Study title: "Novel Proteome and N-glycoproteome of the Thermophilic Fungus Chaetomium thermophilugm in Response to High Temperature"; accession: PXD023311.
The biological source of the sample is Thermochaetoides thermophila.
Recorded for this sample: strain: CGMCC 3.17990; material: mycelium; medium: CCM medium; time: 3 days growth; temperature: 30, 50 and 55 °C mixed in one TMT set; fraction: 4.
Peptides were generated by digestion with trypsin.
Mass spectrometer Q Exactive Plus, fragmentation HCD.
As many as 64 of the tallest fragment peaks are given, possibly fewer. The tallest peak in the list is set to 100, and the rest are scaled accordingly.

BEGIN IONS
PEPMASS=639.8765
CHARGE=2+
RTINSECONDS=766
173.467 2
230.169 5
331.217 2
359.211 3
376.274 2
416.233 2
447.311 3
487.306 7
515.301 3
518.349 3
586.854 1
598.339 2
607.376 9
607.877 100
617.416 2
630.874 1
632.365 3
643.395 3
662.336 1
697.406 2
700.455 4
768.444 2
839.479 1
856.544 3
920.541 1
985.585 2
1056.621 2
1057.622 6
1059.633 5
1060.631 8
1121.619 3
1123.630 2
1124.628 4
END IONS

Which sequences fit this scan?
[+229.1629]-EGVM[+15.9949]VAAK[+229.1629]
Est. probability: 99%

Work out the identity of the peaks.
| m/z | ion |
|---|---|
| 230.169 | intact tag |
| 331.217 | a1 |
| 359.211 | b1 |
| 376.274 | y1 |
| 416.233 | b2 |
| 447.311 | y2 |
| 487.306 | a3 |
| 515.301 | b3 |
| 518.349 | y3 |
| 598.339 | b4-CH4SO |
| 607.877 | precursor-CH4SO++ |
| 617.416 | y4 |
| 630.874 | precursor-H2O++ |
| 662.336 | b4 |
| 697.406 | b5-CH4SO |
| 700.455 | y5-CH4SO |
| 768.444 | b6-CH4SO |
| 839.479 | b7-CH4SO |
| 856.544 | y7-CH4SO |
| 920.541 | y7 |

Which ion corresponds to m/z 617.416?
The ion y4 gives the peak at m/z 617.416; it corresponds to the last 4 residues (VAAK), charge 1+.

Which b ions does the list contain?
b1, b2, b3 and b4.

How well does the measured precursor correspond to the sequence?
The mass error is -2.7 ppm, as the calculated m/z is 639.8782.

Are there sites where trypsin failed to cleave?
None were missed.